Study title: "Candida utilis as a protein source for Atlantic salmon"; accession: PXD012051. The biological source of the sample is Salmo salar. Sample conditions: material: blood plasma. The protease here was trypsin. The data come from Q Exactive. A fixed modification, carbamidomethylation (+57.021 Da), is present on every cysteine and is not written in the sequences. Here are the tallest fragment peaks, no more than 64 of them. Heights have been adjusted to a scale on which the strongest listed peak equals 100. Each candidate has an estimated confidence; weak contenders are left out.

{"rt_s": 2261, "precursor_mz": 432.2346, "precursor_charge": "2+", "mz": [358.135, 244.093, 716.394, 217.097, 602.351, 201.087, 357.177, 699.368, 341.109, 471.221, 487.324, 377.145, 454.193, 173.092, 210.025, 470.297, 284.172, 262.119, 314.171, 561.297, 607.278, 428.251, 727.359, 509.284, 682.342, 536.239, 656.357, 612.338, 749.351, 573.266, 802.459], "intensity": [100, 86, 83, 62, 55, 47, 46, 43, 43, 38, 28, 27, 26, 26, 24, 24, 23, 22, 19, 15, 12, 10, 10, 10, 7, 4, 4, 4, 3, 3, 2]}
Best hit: FNDQIVK
ID confidence: highly likely
Molecular formula: C39H62N10O12 | Matched intensity: 51% | Bond coverage: 3 of 6 | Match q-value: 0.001 | Protein match: Complement C5 isoform X1 (c5, A0A1S3PRG9) | Residues the ladder does not order: Q4-K7
Assigned peaks: {"262.119": "b2", "357.177": "internal-DQI", "358.135": "internal-NDQ", "377.145": "b3", "470.297": "y4-NH3", "471.221": "internal-NDQI", "487.324": "y4", "602.351": "y5", "699.368": "y6-NH3", "716.394": "y6"}